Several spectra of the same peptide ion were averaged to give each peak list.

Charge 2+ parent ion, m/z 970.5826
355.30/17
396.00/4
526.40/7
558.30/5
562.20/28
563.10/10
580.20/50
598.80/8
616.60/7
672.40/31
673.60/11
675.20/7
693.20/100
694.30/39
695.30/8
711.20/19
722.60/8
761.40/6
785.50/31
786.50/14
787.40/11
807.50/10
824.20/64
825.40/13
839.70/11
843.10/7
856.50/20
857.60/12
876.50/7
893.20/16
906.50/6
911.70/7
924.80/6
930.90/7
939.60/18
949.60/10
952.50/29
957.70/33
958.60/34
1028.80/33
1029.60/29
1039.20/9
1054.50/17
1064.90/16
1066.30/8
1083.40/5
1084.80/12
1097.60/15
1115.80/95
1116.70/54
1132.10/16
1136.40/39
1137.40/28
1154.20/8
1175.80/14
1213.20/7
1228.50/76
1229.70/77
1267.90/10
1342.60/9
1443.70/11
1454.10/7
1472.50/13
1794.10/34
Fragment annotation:
mz,ion
1115.80,y11
1116.70,y11 13C
1794.10,b18
957.70,y9
1028.80,y10
672.40,y6
785.50,y7
856.50,y8
939.60,y9-H2O
355.30,y3
1097.60,y11-H2O
786.50,y7 13C
1084.80,b11
857.60,y8 13C
673.60,y6 13C
807.50,b8-H2O
558.30,y11^2+
Proposed peptide: LLGLTTILSATALGFLAHK
Confidence: high
Close rivals: none
Modifications: none
Formula: C91H154N22O24
Matched intensity: 33%
Bonds covered: 8 of 18
Taxon: Rattus norvegicus
Order not shown by the fragments: L1-L8, G14-L16, A17-H18

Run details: This sample is of Rattus norvegicus origin. Tandem mass spectra were obtained by CID. Fragments were measured at unit resolution, so match them within 0.5 m/z.